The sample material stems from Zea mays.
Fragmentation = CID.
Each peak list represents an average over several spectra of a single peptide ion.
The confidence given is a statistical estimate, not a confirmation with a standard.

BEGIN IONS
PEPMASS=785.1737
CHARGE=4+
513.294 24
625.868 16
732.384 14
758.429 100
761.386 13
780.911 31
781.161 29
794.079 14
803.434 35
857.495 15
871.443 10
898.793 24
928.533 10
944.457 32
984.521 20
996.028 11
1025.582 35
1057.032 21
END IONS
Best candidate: LTTKPNESLYEQKPEEPKPAVPALAASTK
Match confidence: probable
Molecular formula: C140H229N35O46
Share of listed intensity explained: 94%
Fragment assignments:
- 513.29: y11^2+
- 625.87: y13^2+
- 758.43: y8
- 780.91: prec-NH3^4+
- 781.16: prec-NH3^4+ isotope
- 794.08: b21^3+
- 803.43: y16^2+
- 857.50: y9
- 871.44: b8
- 898.79: y25^3+
- 928.53: y10
- 944.46: b16^2+
- 984.52: b9
- 996.03: y19^2+
- 1025.58: y11
- 1057.03: b18^2+